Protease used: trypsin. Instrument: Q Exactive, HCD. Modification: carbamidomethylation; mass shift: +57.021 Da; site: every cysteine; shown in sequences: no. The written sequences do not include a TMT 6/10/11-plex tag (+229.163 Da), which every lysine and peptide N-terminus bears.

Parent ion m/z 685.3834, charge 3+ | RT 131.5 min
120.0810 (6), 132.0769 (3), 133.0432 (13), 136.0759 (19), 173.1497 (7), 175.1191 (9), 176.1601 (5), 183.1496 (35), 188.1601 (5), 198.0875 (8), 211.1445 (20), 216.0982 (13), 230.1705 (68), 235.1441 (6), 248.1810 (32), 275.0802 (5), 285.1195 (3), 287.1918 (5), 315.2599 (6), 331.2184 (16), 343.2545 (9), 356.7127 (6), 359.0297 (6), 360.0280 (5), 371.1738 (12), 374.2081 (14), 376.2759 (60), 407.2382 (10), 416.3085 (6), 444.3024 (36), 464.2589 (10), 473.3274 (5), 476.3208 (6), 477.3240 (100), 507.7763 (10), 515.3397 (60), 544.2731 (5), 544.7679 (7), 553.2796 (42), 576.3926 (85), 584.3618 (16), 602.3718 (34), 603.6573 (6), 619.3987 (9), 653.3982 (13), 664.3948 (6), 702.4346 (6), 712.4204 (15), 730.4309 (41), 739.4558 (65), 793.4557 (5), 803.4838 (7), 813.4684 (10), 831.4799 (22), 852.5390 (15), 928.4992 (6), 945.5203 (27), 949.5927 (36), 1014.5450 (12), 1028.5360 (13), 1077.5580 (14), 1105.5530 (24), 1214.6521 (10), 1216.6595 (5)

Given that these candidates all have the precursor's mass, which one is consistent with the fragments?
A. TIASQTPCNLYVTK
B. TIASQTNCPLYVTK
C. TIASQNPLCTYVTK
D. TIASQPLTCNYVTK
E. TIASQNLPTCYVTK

Best fit: B
b and y ions matched to peaks: 11 for A, 14 for B, 10 for C, 9 for D and 9 for E.

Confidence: 0.99
Matched peaks: 376.2759 (y1), 477.3240 (y2), 576.3926 (y3), 739.4558 (y4), 852.5390 (y5), 949.5927 (y6), 331.2184 (b1), 444.3024 (b2), 515.3397 (b3), 602.3718 (b4), 730.4309 (b5), 831.4799 (b6), 945.5203 (b7), 1105.5530 (b8), 584.3618 (b4-H2O), 712.4204 (b5-H2O), 813.4684 (b6-H2O), 928.4992 (b7-NH3), 416.3085 (a2), 702.4346 (a5), 803.4838 (a6), 1077.5580 (a8), 183.1496 (int PL-CO), 198.0875 (int SQ-H2O), 211.1445 (int PL), 216.0982 (int SQ), 275.0802 (int NC), 371.1738 (int CPL), 374.2081 (int PLY), 133.0432 (imm(C(cam))), 136.0759 (imm(Y)), 230.1705 (intact tag)